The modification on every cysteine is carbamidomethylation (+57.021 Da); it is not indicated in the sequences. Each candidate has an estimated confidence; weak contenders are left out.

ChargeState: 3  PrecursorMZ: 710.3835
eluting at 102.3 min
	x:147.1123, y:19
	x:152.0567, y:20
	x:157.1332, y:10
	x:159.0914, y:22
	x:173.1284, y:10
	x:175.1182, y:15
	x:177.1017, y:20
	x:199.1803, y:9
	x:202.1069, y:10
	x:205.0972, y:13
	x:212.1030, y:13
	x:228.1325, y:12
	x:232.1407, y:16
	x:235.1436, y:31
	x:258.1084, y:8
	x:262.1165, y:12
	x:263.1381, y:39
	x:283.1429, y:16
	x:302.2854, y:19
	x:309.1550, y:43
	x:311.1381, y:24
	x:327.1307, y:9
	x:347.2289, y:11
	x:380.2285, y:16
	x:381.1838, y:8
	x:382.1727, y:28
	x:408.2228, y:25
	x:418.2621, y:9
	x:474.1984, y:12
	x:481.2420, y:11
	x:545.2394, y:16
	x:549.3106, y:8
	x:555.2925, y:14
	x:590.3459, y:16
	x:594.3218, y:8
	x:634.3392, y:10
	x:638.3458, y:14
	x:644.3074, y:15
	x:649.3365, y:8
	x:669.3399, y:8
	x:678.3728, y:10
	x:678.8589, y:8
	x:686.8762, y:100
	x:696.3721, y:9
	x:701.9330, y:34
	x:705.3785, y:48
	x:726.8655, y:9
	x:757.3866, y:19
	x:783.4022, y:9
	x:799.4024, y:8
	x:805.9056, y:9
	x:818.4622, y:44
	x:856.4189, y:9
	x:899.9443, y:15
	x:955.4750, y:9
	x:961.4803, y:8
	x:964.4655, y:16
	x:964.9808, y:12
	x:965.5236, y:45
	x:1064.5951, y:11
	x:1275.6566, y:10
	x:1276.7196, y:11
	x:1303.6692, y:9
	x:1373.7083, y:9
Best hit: VYYFAIPPNVFLDTAASIK, near certain, 99%
Mods: none; Formula: C104H153N21O27; Theoretical neutral mass: 2128.1245 Da; Error: +2.0 ppm; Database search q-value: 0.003; Source protein: Glucose-6-phosphate 1-dehydrogenase (G6PDH, D7FLD0); Observed mass: 2128.129 Da
Fragment annotation:
147.1123  y1
347.2289  y3
418.2621  y4
590.3459  y6
705.3785  y7
818.4622  y8
965.5236  y9
1064.5951  y10
638.3458  y12(2+)
686.8762  y13(2+)
263.1381  b2
644.3074  b5
757.3866  b6
678.3728  y13-NH3(2+)
235.1436  a2
309.1550  internal PPN
382.1727  internal YFA
408.2228  internal PPNV
474.1984  internal YYF
545.2394  internal YYFA
555.2925  internal PPNVF

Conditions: The sample derives from Ectocarpus siliculosus. enzyme=trypsin. Peptides were fragmented with HCD and the spectra were recorded on Q Exactive HF-X.